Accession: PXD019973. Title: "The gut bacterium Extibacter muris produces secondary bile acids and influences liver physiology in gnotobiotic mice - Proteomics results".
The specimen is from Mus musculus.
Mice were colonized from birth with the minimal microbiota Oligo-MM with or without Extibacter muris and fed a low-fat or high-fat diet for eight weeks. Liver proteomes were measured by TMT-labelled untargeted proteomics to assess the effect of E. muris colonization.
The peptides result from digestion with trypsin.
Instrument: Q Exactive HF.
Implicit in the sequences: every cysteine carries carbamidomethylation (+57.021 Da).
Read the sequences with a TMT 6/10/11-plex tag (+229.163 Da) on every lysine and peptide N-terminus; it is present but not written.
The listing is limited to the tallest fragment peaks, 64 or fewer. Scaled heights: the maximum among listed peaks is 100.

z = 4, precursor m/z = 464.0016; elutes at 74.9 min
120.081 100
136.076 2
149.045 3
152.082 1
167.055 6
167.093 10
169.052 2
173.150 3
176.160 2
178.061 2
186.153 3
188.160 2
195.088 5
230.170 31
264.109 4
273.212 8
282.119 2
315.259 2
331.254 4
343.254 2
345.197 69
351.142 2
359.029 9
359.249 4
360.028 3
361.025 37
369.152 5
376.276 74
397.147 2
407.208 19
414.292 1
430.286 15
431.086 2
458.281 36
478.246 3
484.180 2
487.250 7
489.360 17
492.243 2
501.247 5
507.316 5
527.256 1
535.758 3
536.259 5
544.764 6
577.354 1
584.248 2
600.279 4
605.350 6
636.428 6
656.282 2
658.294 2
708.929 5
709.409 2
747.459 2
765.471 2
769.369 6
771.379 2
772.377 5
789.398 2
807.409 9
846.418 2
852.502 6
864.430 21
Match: DLFSDGHSEFLK (confident)
PTMs: only the fixed ones; Chemical formula: C79[13C]8H131N17[15N]2O25; Monoisotopic mass: 1851.9773 Da; Backbone bonds with an ion: 10 of 11; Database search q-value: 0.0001; Taxon: Mus musculus; Neutral mass: 1851.977 Da; Order taken from the database: S4-D5
Peak labels:
Imm-F: 120.081
internal GH-CO: 167.093
internal GH: 195.088
intact tag: 230.170
internal GHS-H2O: 264.109
internal GHS: 282.119
b1: 345.197
y1-NH3: 359.249
y1: 376.276
internal SDGH: 397.147
a2: 430.286
b2: 458.281
y2: 489.360
b7-H2O(2+): 492.243
b7(2+): 501.247
b8-H2O(2+): 535.758
b8(2+): 544.764
a3: 577.354
b9-H2O(2+): 600.279
b3: 605.350
y3: 636.428
y4-H2O: 747.459
y4: 765.471
b5-H2O: 789.398
b5: 807.409
b6-H2O: 846.418
y5: 852.502
b6: 864.430